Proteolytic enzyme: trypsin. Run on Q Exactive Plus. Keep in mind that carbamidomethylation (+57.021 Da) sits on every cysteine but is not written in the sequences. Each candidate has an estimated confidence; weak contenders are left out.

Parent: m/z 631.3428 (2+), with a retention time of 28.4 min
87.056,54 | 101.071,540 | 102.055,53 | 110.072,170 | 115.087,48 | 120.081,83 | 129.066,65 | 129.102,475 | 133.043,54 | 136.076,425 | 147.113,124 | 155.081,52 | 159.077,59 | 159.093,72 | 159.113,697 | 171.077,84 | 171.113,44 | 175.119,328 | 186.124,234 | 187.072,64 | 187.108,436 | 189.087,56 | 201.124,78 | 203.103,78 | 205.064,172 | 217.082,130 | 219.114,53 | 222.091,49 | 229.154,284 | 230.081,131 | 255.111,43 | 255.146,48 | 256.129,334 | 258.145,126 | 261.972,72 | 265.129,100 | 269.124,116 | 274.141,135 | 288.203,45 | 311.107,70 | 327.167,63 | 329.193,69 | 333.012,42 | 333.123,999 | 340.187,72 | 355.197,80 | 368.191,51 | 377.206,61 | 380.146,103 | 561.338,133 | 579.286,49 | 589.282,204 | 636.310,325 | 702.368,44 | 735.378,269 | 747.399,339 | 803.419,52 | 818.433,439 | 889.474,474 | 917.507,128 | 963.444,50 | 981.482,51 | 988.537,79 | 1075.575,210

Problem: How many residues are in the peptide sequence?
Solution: Its length is 13 residues.

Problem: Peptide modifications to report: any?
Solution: No, there is none to report.

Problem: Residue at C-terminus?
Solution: R (arginine).

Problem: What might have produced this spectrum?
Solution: {"SVSVAAGETATLR": 0.99}

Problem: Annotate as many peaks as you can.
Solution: 175.119 y1+; 288.203 y2+; 561.338 y5+; 747.399 y7+; 818.433 y8+; 889.474 y9+; 988.537 y10+; 1075.575 y11+; 187.108 b2+; 274.141 b3+; 256.129 b3-H2O+; 355.197 b4-H2O+; 159.113 a2+; 258.145 SVA internal; 102.055 E immonium
Likely co-fragmented peptide: TDYM[Oxidation]VGSYGPR/2 at m/z 631.28, with 217.082 b2+; 329.193 y3+; 380.146 b3+; 579.286 y5+; 636.310 y6+; 735.378 y7+